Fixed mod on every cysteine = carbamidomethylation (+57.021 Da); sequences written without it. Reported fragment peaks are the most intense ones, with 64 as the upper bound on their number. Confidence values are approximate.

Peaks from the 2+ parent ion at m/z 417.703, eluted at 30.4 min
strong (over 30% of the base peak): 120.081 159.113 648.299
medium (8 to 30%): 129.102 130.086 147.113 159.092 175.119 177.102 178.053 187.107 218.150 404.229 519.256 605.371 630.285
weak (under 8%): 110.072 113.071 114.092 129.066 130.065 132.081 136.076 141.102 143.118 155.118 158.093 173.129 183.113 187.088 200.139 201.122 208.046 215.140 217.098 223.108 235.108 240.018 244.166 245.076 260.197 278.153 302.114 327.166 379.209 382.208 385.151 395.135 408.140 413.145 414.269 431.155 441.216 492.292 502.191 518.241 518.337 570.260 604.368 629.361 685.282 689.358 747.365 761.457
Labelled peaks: 159.11 (a2), 648.30 (y5), 129.10 (y1-H2O), 147.11 (y1), 159.09 (immonium W), 218.15 (y2), 404.23 (y3), 187.11 (b2), 630.29 (y5-H2O), 519.26 (y4), 130.09 (y1-NH3), 431.16 (int. EDW), 413.15 (int. EDW-H2O), 245.08 (int. ED), 502.19 (int. EDWA), 200.14 (y2-H2O), 201.12 (y2-NH3), 302.11 (int. DW), 747.37 (y6)
Candidate peptides:
#1 SVEDWAK (99%)
PTMs: none | Chemical formula: C37H55N9O13 | Bonds covered: 6 of 6 | Protein: 2-(3-amino-3-carboxypropyl)histidine synthase subunit 1 (GEV33_009815, A0A8J6L7H7) | Position in protein: 2574-2580

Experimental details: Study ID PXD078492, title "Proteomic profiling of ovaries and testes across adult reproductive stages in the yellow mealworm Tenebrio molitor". The biological material was derived from Tenebrio molitor. The study profiles the proteomes of adult yellow mealworm gonads to follow reproductive ageing. Ovaries and testes were taken from one eclosion cohort at 1, 20 and 50 days after eclosion: newly emerged adults, peak oviposition and post-peak. Recorded for this sample: material: ovary; time: 1 days post-eclosion. Proteins were subjected to digestion with trypsin. Mass spectrometer: Q Exactive HF. Fragmentation method: HCD.